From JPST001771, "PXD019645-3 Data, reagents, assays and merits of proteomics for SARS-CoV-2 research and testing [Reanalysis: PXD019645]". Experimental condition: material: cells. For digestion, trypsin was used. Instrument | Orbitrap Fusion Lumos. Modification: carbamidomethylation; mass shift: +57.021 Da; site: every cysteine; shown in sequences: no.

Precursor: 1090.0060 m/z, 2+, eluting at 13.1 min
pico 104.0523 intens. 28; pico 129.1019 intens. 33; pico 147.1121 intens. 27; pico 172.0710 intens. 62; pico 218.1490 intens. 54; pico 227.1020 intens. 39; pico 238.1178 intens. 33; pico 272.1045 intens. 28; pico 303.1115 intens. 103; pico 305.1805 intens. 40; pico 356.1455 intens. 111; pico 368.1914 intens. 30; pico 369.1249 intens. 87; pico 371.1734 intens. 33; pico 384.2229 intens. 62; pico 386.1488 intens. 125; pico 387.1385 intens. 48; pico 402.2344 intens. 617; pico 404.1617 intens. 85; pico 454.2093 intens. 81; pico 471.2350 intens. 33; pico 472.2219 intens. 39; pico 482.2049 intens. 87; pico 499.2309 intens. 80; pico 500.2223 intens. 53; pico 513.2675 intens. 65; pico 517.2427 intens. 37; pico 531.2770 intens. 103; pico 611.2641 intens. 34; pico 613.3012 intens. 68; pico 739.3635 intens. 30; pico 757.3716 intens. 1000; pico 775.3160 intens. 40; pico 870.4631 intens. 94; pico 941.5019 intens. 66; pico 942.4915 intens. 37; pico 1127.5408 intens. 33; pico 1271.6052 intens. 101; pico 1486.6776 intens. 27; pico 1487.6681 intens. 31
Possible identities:
#1 NGMTLLMM(ox)GSADALPEEPSAK (prob. 55%)
#2 NGMTLLM(ox)MGSADALPEEPSAK (prob. 45%)
Positional isomers that this scan does not fully resolve.
Measured neutral mass: 2177.997 Da
Fragment matches under the best match: {"Imm-M": 104.0523, "y1-H2O": 129.1019, "y1": 147.1121, "b2": 172.0710, "y2": 218.1490, "internal-PE": 227.1020, "b3": 303.1115, "y3": 305.1805, "internal-PEE": 356.1455, "y4-H2O": 384.2229, "b4-H2O": 386.1488, "b4-NH3": 387.1385, "y4": 402.2344, "b4": 404.1617, "b5-H2O": 499.2309, "b5-NH3": 500.2223, "y5-H2O": 513.2675, "b5": 517.2427, "y5": 531.2770, "internal-PEEPSA": 611.2641, "b6-NH3": 613.3012, "y7-H2O": 739.3635, "y7": 757.3716, "y8": 870.4631, "y9": 941.5019, "y11": 1127.5408, "y13": 1271.6052}